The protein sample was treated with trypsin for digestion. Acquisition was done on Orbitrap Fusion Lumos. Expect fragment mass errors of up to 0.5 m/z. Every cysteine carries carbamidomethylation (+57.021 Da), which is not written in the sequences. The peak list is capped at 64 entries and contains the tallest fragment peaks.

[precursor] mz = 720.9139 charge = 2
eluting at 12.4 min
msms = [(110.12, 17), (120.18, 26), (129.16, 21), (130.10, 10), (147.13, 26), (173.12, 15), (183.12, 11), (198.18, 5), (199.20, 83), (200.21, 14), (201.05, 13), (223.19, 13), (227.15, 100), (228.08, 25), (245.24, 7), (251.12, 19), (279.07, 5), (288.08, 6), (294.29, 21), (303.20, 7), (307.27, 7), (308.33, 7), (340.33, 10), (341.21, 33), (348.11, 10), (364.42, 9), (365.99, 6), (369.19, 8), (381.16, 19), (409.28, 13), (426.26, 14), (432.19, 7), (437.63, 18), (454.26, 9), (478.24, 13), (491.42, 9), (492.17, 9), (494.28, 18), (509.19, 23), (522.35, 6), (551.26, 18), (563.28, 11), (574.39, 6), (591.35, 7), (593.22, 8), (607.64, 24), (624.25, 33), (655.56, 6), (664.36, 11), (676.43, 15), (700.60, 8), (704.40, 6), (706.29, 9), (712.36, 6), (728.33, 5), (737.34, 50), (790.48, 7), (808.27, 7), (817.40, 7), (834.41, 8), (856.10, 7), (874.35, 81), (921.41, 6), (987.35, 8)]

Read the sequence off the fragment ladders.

Given a precursor m/z of 720.9139 and a charge of 2+, the neutral mass equals 1439.813 Da.

y series, read from the C-terminus, beginning at water plus a proton (19.018):
y1 147.13: +128.11 = K/Q
y3 381.16: +234.03 = a gap that may be A + Y, or F + S, or H + P, or M(+15.99) + S (this step gives no order)
y4 509.19: +128.03 = K/Q
y5 624.25: +115.06 = D
y6 737.34: +113.09 = L/I
y7 874.35: +137.01 = H
y8 987.35: +113.00 = L/I
Subtract the last y ion from the whole peptide (MH+): 453.47 = an unassigned stretch

Here is the b series, read from the N-terminus and starting from a proton (1.007):
b2 227.15: +226.14 = a gap that may be E + P, or L/I + L/I (this step gives no order)
b3 340.33: +113.18 = L/I
b4 454.26: +113.93 = N
b6 704.40: +250.14 = a gap that may be H + L/I, or S + Y (this step gives no order)
b7 817.40: +113.00 = L/I

Combined: (226.14 Da)LNLHLD(K/Q)(234.03 Da)(K/Q). These steps give only the mass of each gap. Leu and Ile weigh the same, so both are written L.

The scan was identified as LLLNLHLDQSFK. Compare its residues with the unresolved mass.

226.14 Da is LL, whose residues add up to 226.168.
234.03 Da is SF, whose residues add up to 234.100.
Peptide mass: 1439.814 Da (calculated).

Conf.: very strong
Assigned peaks:
mz,ion
110.12,immonium H
120.18,immonium F
129.16,y1-18
147.13,y1
199.20,a2
227.15,b2
340.33,b3
369.19,y6^2
381.16,y3
409.28,b7^2
426.26,a4
437.63,y7^2
454.26,b4
492.17,y4-17
494.28,y8^2
509.19,y4
551.26,y9^2
624.25,y5
664.36,y11^2
676.43,a6
704.40,b6
737.34,y6
817.40,b7
874.35,y7
987.35,y8